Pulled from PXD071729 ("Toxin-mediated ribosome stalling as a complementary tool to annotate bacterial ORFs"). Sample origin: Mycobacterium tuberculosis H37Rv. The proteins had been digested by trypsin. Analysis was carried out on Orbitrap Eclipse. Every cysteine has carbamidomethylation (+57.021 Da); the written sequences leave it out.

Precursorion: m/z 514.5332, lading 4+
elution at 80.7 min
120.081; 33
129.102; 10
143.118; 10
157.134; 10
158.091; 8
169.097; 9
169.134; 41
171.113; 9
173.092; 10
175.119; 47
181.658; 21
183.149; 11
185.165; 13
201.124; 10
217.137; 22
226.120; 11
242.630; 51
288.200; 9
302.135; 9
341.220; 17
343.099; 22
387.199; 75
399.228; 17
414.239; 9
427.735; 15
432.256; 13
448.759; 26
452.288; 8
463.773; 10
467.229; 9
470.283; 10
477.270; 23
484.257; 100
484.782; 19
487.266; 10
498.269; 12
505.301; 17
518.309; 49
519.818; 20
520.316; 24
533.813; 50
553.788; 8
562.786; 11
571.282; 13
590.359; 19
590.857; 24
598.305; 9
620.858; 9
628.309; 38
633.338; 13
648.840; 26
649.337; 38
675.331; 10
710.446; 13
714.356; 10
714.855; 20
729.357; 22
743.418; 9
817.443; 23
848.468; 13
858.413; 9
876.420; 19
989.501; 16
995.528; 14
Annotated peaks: y1 +R at 175.119, y3 +PD at 387.199, y4 +P at 484.257, y4(2+) at 242.630, y5 +S at 571.282, y6 +G at 628.309, y7 +T at 729.357, y8 +F at 876.420, y9 +L at 989.501, b2 +IG at 171.113, b5 +PAL at 452.288, b10(2+) at 533.813, b11(2+) +L at 590.359, y1-NH3 at 158.091, y4-NH3 at 467.229, y8-H2O at 858.413, a2 at 143.118, int(PA) at 169.097, int(GPA) at 226.120, imm(F) at 120.081, b11(2+)+i at 590.857
Potential peptides:
- IGPALIHQHVLFTGSPPDR: 0.99
Backbone bonds with an ion: 10 of 18 | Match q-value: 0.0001 | Neutral mass: 2054.104 Da | Order not shown by the fragments: I1-G2, P3-L5, I6-V10, P17-D18